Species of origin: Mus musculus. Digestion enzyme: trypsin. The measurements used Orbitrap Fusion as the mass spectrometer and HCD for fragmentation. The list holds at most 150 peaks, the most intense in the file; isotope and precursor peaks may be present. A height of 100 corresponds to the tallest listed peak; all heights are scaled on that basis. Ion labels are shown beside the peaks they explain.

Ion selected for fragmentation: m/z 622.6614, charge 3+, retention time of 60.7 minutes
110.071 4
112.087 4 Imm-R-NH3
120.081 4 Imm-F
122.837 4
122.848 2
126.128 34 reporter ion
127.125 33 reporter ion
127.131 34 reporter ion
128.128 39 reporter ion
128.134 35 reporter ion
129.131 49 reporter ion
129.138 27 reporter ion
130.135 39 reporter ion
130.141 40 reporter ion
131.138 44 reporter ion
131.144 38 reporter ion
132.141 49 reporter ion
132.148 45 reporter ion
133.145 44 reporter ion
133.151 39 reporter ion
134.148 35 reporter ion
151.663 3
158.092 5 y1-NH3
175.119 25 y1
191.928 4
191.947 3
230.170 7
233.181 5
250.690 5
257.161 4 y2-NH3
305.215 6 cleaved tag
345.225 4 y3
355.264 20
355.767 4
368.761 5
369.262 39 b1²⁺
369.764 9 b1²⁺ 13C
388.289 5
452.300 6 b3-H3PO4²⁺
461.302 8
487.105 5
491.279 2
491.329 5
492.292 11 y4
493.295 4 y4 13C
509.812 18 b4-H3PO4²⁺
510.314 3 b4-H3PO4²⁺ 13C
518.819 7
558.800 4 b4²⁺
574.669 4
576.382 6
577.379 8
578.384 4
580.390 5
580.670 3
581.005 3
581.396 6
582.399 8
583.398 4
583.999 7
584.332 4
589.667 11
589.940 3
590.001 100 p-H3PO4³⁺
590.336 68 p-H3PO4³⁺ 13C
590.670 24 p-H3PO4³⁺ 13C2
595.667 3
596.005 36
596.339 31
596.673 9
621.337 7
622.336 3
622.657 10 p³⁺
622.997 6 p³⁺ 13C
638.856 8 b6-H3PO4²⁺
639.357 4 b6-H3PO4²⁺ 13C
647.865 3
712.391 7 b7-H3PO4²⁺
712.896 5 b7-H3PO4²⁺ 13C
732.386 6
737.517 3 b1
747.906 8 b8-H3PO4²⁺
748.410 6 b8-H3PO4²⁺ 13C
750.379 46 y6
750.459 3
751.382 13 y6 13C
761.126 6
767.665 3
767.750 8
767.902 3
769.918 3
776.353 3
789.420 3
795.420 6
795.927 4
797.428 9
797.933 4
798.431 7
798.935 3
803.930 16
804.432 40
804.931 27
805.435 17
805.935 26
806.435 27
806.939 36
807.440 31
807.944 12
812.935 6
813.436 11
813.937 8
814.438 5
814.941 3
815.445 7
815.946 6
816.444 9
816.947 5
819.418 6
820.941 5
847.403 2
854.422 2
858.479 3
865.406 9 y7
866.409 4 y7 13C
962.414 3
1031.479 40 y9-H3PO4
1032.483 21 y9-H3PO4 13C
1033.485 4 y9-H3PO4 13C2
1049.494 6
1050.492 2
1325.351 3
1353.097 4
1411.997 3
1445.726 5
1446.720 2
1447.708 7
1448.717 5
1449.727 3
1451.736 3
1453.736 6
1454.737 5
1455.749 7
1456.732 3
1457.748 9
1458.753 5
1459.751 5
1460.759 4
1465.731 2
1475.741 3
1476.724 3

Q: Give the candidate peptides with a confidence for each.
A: (tmtpro)-K(tmtpro)PS(ph)DEEFAVR - 99%

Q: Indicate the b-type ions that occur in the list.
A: b1 and b4.

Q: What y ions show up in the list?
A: y1, y3, y4, y6 and y7.

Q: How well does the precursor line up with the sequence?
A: Error in ppm: +2.3 (calculated m/z 622.6600).